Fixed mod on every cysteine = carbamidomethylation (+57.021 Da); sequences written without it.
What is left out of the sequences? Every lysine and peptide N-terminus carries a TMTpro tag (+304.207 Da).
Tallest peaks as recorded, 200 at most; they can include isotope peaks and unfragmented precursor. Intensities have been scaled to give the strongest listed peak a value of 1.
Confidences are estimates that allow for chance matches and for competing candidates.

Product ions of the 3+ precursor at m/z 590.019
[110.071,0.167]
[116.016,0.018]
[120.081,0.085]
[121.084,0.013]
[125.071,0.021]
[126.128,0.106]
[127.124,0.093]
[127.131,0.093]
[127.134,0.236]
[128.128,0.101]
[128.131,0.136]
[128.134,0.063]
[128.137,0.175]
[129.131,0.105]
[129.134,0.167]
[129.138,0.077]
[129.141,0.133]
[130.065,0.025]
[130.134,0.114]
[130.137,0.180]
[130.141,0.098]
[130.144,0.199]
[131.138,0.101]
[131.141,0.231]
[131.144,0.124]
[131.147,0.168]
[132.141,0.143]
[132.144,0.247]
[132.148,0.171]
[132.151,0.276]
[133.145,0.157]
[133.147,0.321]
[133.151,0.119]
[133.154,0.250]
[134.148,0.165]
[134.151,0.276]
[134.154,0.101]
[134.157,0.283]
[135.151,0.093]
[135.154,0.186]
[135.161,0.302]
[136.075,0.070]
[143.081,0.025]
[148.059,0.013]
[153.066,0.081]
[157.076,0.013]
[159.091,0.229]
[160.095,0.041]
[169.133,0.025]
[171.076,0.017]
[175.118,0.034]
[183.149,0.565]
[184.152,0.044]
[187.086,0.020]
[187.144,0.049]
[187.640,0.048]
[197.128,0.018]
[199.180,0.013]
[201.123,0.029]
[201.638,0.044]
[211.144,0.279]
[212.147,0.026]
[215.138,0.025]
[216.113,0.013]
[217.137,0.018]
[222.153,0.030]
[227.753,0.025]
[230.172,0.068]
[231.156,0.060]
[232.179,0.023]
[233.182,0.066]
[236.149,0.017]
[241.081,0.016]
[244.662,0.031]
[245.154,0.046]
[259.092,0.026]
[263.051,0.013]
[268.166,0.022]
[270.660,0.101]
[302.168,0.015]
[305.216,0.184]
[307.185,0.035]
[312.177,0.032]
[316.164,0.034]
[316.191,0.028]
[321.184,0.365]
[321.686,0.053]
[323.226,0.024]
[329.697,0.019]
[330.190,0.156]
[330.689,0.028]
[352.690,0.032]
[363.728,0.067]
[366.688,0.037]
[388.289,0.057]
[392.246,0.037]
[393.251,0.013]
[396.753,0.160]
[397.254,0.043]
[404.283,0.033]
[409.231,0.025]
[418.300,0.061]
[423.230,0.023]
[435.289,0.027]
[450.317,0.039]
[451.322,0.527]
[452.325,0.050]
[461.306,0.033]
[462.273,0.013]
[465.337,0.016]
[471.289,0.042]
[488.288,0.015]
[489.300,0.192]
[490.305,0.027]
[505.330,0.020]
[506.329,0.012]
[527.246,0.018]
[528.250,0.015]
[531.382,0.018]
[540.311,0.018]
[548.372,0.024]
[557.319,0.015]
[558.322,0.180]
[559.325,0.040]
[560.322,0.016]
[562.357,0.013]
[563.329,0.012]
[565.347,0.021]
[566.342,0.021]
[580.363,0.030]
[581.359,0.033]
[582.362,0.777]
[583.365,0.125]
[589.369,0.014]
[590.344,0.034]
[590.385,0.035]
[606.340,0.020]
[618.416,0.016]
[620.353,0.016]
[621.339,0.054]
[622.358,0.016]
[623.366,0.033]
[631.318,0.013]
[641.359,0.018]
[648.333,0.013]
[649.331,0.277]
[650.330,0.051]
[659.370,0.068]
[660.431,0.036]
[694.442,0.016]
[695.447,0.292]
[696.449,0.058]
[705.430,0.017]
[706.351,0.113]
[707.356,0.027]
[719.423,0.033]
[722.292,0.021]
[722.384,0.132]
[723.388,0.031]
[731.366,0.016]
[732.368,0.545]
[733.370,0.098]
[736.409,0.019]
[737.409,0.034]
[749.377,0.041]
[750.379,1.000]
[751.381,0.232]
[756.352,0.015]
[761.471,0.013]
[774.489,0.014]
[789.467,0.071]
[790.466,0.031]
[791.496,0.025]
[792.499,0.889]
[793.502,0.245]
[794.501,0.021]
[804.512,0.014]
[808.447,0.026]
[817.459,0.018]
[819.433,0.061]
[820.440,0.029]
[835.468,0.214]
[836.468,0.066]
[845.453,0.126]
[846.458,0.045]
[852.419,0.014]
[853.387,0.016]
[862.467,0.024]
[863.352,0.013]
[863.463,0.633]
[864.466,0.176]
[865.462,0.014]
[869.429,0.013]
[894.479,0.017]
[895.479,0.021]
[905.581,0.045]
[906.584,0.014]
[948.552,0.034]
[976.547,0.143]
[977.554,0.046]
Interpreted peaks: 126.128 = tag reporter | 127.124 = tag reporter | 127.131 = tag reporter | 127.134 = tag reporter | 128.128 = tag reporter | 128.131 = tag reporter | 128.134 = tag reporter | 128.137 = tag reporter | 129.131 = tag reporter | 129.134 = tag reporter | 129.138 = tag reporter | 129.141 = tag reporter | 130.134 = tag reporter | 130.137 = tag reporter | 130.141 = tag reporter | 130.144 = tag reporter | 131.138 = tag reporter | 131.141 = tag reporter | 131.144 = tag reporter | 131.147 = tag reporter | 132.141 = tag reporter | 132.144 = tag reporter | 132.148 = tag reporter | 132.151 = tag reporter | 133.145 = tag reporter | 133.147 = tag reporter | 133.151 = tag reporter | 133.154 = tag reporter | 134.148 = tag reporter | 134.151 = tag reporter | 134.154 = tag reporter | 134.157 = tag reporter | 135.151 = tag reporter | 135.154 = tag reporter | 135.161 = tag reporter | 183.149 = int IP-CO | 184.152 = int IP-CO 13C | 187.144 = int TI-CO | 197.128 = int TI-H2O | 211.144 = int IP | 212.147 = int IP 13C | 215.138 = int TI | 305.216 = intact tag | 396.753 = y4++ | 397.254 = y4++ 13C | 451.322 = y1 | 452.325 = y1 13C | 461.306 = a2 | 471.289 = b2-H2O | 489.300 = b2 | 490.305 = b2 13C | 582.362 = y2 | 583.365 = y2 13C | 621.339 = a3 | 631.318 = b3-H2O | 649.331 = b3 | 650.330 = b3 13C | 695.447 = y3 | 696.449 = y3 13C | 722.384 = a4 | 723.388 = a4 13C | 732.368 = b4-H2O | 733.370 = b4-H2O 13C | 750.379 = b4 | 751.381 = b4 13C | 774.489 = y4-H2O | 792.499 = y4 | 793.502 = y4 13C | 794.501 = y4 13C2 | 835.468 = a5 | 836.468 = a5 13C | 845.453 = b5-H2O | 846.458 = b5-H2O 13C | 863.463 = b5 | 864.466 = b5 13C | 865.462 = b5 13C2 | 905.581 = y5 | 906.584 = y5 13C | 948.552 = a6 | 976.547 = b6 | 977.554 = b6 13C
Likeliest peptide: PSCTIIPLMK (very high)
Modified residues: only the fixed ones
Molecular formula: C67[13C]14H140N14[15N]4O20S2
Calculated mass: 1767.0284 Da
Bonds covered: 8 of 9
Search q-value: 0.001
From protein: Fatty acid synthase (FASN, P49327)
Position in protein: 777-786
Residues the ladder does not order: P1-S2

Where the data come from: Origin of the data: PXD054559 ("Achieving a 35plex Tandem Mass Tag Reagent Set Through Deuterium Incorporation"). This one is from Homo sapiens. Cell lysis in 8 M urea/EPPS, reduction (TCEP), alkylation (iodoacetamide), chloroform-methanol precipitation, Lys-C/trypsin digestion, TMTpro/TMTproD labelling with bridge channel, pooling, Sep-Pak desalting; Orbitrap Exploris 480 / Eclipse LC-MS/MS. Experimental condition: material: cells. For digestion, trypsin was used. These are HCD spectra.